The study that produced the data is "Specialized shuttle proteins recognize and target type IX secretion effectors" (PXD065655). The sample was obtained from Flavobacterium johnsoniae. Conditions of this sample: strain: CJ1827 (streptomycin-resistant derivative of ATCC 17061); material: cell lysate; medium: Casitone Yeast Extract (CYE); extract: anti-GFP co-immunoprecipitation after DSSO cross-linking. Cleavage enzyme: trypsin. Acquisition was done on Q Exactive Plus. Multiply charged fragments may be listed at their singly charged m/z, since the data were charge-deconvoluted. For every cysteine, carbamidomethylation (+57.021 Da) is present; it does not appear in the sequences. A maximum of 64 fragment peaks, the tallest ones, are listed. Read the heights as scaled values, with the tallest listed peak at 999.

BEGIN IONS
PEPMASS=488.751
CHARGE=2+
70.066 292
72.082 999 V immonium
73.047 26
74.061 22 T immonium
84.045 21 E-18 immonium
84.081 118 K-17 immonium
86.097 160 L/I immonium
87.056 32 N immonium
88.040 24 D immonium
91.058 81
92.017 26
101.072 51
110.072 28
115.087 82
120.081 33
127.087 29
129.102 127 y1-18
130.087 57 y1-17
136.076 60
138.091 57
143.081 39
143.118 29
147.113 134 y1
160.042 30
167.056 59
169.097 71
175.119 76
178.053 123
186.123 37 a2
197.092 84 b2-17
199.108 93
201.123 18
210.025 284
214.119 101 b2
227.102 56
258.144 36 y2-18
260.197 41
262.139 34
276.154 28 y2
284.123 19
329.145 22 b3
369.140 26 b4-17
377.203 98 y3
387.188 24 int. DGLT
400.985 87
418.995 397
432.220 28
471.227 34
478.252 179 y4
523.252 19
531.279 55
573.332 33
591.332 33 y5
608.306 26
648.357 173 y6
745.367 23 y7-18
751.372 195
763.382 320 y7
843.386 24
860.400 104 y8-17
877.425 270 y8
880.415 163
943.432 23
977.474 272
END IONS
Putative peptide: VNDGLTTEK, near certain
Modifications: none
Molecular formula: C40H69N11O17
Theoretical neutral mass: 975.4873 Da
From protein: beta-N-acetylhexosaminidase (SAMN05444388_102381, A0A1M5J4G6)
Order taken from the database: none